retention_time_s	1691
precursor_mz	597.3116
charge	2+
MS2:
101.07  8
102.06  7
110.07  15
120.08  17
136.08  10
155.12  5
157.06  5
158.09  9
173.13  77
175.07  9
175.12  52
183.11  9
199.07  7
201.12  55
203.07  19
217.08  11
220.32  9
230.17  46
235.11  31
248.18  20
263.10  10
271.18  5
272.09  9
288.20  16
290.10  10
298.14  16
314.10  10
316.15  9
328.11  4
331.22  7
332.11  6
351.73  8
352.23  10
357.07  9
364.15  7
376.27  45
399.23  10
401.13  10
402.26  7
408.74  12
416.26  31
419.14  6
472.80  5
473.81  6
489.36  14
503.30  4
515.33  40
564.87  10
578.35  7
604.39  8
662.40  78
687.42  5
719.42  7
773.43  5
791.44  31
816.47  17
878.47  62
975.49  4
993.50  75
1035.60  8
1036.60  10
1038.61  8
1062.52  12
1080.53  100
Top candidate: ISDSEFVQLR, probability 0.99
Formula: C52H84N14O18
Error: -0.1 ppm
Explained intensity: 69%
Backbone bonds with an ion: 9 of 9
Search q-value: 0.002
Protein: protein-glutamate O-methyltransferase (DQK91_12875, A0A6P1ZFV8)
Residues: 17-26
Organism: Oceanidesulfovibrio marinus
Residues whose order the peaks leave open: none
Peak annotations: 101.07 immonium Q, 102.06 immonium E, 120.08 immonium F, 158.09 y1-NH3, 173.13 a2, 175.07 int SD-CO, 175.12 y1, 183.11 b2-H2O, 199.07 int SE-H2O, 201.12 b2, 203.07 int SD, 217.08 int SE, 271.18 y2-NH3, 272.09 int SDS-H2O, 288.20 y2, 290.10 int SDS, 298.14 b3-H2O, 314.10 int DSE-H2O, 316.15 b3, 332.11 int DSE, 364.15 int SEF, 399.23 y3-NH3, 416.26 y3, 419.14 int SDSE, 515.33 y4, 662.40 y5, 773.43 y6-H2O, 791.44 y6, 878.47 y7, 975.49 y8-H2O, 993.50 y8, 1062.52 y9-H2O, 1080.53 y9

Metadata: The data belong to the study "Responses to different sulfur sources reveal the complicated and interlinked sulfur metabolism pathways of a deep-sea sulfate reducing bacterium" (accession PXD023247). The sample originates from Oceanidesulfovibrio marinus. Conditions of this sample: run type: fraction series; strain: CS1; material: cells. Protease used: trypsin. Instrument: Q Exactive Plus (fragmentation by HCD).